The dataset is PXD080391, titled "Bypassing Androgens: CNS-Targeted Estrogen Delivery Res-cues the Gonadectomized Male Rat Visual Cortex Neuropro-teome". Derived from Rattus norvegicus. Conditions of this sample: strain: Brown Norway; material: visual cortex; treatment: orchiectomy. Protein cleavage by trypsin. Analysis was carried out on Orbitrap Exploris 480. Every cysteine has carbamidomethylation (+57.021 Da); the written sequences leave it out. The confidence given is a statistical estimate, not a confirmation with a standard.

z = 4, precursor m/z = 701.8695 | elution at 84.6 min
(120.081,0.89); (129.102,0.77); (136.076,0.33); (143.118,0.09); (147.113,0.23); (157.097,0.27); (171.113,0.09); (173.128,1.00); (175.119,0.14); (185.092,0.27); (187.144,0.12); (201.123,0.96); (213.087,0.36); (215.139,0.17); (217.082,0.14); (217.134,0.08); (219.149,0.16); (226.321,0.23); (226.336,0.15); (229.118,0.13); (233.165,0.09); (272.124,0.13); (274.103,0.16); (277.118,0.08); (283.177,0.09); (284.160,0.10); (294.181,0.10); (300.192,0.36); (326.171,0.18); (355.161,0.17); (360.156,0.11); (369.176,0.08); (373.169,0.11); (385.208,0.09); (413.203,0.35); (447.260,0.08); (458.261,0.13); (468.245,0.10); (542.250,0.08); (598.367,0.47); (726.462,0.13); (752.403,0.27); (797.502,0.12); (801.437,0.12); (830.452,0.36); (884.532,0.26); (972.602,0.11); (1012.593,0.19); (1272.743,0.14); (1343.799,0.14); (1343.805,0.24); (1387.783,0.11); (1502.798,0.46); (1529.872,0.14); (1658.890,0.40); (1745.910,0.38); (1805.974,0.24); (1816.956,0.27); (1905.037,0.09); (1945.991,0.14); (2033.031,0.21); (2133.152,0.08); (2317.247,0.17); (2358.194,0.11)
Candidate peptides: {"SLVFPDLSEASGVDDLFQSAKPRPTK": "secure, 99%"}
PTMs: none
Calculated monoisotopic mass: 2803.4392 Da
Precursor error: +3.4 ppm
Matched intensity: 63%
Cleavages seen: 17 of 25
Neutral mass: 2803.449 Da
Fragment annotation: 120.081 [imm. F] | 129.102 [y1-H2O+] | 147.113 [y1+] | 173.128 [a2+] | 185.092 [internal PD-CO] | 201.123 [b2+] | 213.087 [internal PD] | 217.082 [internal SE] | 229.118 [internal DL] | 300.192 [b3+] | 326.171 [internal PDL] | 360.156 [internal FPD] | 413.203 [internal PDLS] | 447.260 [b4+] | 598.367 [y5+] | 726.462 [y6+] | 797.502 [y7+] | 801.437 [y14++] | 884.532 [y8+] | 1012.593 [y9+] | 1272.743 [y11+] | 1502.798 [y13+] | 1658.890 [y15+] | 1745.910 [y16+] | 1816.956 [y17+] | 1945.991 [y18+] | 2033.031 [y19+] | 2358.194 [y22+]
Looks chimeric with: VGDTIPSVEVFEGEPGKKVNLAELFK (4+), giving 157.097 [b2+] | 272.124 [b3+] | 294.181 [y2+] | 373.169 [b4+] | 1343.805 [y12+] | 1529.872 [y14+] | 1805.974 [y16+] | 1905.037 [y17+] | 2133.152 [y19+] | 2317.247 [y21+]